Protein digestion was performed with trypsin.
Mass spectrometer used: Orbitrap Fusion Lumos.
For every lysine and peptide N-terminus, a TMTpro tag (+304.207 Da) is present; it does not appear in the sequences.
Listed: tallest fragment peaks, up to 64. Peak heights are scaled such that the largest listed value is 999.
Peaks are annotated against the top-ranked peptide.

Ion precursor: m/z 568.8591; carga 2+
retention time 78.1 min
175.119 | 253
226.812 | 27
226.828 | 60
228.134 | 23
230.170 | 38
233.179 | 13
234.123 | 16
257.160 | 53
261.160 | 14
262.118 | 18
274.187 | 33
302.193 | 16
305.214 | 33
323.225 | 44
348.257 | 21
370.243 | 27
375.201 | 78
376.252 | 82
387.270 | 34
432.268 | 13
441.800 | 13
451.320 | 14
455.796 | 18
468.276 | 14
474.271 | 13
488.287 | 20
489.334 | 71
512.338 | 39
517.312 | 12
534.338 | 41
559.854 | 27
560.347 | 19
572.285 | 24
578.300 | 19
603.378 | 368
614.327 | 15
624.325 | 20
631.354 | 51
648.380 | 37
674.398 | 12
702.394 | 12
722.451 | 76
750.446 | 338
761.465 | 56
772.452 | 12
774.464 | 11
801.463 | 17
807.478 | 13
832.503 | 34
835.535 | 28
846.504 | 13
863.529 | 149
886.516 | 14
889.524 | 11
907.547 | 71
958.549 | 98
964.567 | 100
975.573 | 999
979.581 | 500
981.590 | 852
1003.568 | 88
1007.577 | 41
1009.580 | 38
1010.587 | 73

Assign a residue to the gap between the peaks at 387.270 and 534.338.
Taking the difference yields 147.068, in agreement with phenylalanine (F), residue mass 147.068.

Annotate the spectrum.
175.119,y1
274.187,y2
387.270,y3
534.338,y4
648.380,y5
761.465,y6
376.252,b1
489.334,b2
603.378,b3
750.446,b4
863.529,b5
257.160,y2-NH3
370.243,y3-NH3
517.312,y4-NH3
631.354,y5-NH3
846.504,b5-NH3
348.257,a1
722.451,a4
835.535,a5
559.854,prec-H2O 2+
560.347,prec-NH3 2+
375.201,int(LNF)
474.271,int(NFLV)
488.287,int(LNFL)
305.214,whole tag

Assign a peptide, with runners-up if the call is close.
ALNFLVR
Probability: 99%
Also possible: none close

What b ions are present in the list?
b1, b2, b3, b4 and b5.

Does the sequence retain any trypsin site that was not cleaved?
There are none.